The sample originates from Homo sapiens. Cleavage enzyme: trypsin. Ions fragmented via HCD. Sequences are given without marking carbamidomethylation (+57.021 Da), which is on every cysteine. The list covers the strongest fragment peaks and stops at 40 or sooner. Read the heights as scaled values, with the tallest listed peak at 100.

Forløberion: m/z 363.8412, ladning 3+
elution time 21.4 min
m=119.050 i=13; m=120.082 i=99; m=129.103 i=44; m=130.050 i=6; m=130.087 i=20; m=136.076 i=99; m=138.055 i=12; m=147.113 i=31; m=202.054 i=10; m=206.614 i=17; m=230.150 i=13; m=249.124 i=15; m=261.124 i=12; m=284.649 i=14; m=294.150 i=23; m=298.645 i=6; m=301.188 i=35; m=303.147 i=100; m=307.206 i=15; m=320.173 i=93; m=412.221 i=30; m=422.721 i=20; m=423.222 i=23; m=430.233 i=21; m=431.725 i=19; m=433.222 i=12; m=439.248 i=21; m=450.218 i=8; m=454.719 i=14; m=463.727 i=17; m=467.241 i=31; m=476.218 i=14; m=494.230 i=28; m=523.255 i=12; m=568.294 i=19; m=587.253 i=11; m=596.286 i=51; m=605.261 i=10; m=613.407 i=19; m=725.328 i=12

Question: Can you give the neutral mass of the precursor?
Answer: 1088.502 Da, i.e. (m/z − 1.00728) × 3.

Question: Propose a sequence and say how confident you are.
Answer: YRFEEAM[Oxidation]K (confidence 0.99)

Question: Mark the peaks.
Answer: 120.082 is Imm-F; 129.103 is y1-H2O; 130.087 is y1-NH3; 136.076 is Imm-Y; 147.113 is y1; 230.150 is y2-CH4SO; 294.150 is y2; 298.645 is b4^2+; 301.188 is y3-CH4SO; 303.147 is b2-NH3; 320.173 is b2; 430.233 is y4-CH4SO; 431.725 is y7-CH4SO^2+; 433.222 is internal-RFE; 439.248 is a3; 450.218 is b3-NH3; 454.719 is y7-H2O^2+; 463.727 is y7^2+; 467.241 is b3; 476.218 is y4-H2O; 494.230 is y4; 568.294 is a4; 596.286 is b4; 605.261 is y5-H2O; 725.328 is b5

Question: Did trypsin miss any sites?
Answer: 1 left uncut: after R2.